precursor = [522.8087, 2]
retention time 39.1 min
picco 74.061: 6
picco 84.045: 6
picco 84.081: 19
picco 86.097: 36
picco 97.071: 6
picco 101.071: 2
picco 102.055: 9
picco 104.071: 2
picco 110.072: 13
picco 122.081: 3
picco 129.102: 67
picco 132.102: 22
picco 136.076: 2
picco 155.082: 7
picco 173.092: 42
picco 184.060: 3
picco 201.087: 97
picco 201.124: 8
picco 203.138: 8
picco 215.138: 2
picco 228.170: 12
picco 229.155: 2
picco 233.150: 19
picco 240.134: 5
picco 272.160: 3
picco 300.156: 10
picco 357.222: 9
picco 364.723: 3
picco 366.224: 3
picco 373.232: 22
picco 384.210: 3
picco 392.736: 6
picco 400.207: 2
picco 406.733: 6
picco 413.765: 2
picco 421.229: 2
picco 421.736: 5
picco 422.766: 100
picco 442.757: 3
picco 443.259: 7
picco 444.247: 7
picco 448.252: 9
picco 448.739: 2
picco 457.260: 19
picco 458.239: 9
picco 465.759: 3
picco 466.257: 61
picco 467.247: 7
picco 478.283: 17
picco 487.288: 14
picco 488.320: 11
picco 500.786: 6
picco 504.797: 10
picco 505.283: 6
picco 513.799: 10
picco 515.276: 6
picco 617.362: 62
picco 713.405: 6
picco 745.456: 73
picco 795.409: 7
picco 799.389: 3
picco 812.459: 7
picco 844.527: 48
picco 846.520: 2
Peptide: AEVKERVTL
How sure: 99%
Lower-ranked matches: none in contention
Modifications: none | Formula: C45H81N13O15 | Intensity explained: 71% | Bonds covered: 7 of 8 | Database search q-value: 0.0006 | From protein: Translation initiation factor eIF2B subunit epsilon (EIF2B5, Q13144) | Neutral mass: 1043.603 Da | Order taken from the database: R6-V7
Annotation:
picco 74.061: 6 [immonium T]
picco 84.045: 6 [immonium E-H2O]
picco 84.081: 19 [immonium K-NH3]
picco 86.097: 36 [immonium L/I]
picco 97.071: 6 [unknown]
picco 101.071: 2 [unknown]
picco 102.055: 9 [immonium E]
picco 104.071: 2 [unknown]
picco 110.072: 13 [unknown]
picco 122.081: 3 [unknown]
picco 129.102: 67 [unknown]
picco 132.102: 22 [y1]
picco 136.076: 2 [unknown]
picco 155.082: 7 [unknown]
picco 173.092: 42 [a2]
picco 184.060: 3 [unknown]
picco 201.087: 97 [b2]
picco 201.124: 8 [int. VT]
picco 203.138: 8 [unknown]
picco 215.138: 2 [y2-H2O]
picco 228.170: 12 [int. VK]
picco 229.155: 2 [unknown]
picco 233.150: 19 [y2]
picco 240.134: 5 [unknown]
picco 272.160: 3 [a3]
picco 300.156: 10 [b3]
picco 357.222: 9 [int. RVT]
picco 364.723: 3 [y6-NH3(2+)]
picco 366.224: 3 [unknown]
picco 373.232: 22 [y6(2+)]
picco 384.210: 3 [unknown]
picco 392.736: 6 [unknown]
picco 400.207: 2 [unknown]
picco 406.733: 6 [b7(2+)]
picco 413.765: 2 [y7-H2O(2+)]
picco 421.229: 2 [unknown]
picco 421.736: 5 [unknown]
picco 422.766: 100 [y7(2+)]
picco 442.757: 3 [unknown]
picco 443.259: 7 [unknown]
picco 444.247: 7 [unknown]
picco 448.252: 9 [b8-H2O(2+)]
picco 448.739: 2 [unknown]
picco 457.260: 19 [b8(2+)]
picco 458.239: 9 [unknown]
picco 465.759: 3 [unknown]
picco 466.257: 61 [unknown]
picco 467.247: 7 [unknown]
picco 478.283: 17 [y8-H2O(2+)]
picco 487.288: 14 [y8(2+)]
picco 488.320: 11 [y4]
picco 500.786: 6 [unknown]
picco 504.797: 10 [unknown]
picco 505.283: 6 [unknown]
picco 513.799: 10 [prec-H2O(2+)]
picco 515.276: 6 [unknown]
picco 617.362: 62 [y5]
picco 713.405: 6 [unknown]
picco 745.456: 73 [y6]
picco 795.409: 7 [unknown]
picco 799.389: 3 [unknown]
picco 812.459: 7 [b7]
picco 844.527: 48 [y7]
picco 846.520: 2 [unknown]

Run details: Species of origin: Homo sapiens. HLA class I peptides immunopurified from 1x10^9 cells with W6/32 antibody, eluted with 1% TFA, 5 kDa filtered; Reprosil C18-Aqua capillary column, 180 min 7-40% acetonitrile gradient, Q Exactive Plus data-dependent MS/MS. Experimental condition: strain: HMy2.C1R transfected with HLA-B*40:02; material: B lymphoblastoid cells; extract: HLA class I-bound peptides (W6/32 immunoaffinity, acid elution). No protease digestion was performed before the peptides were measured. Peptide fragmentation: HCD.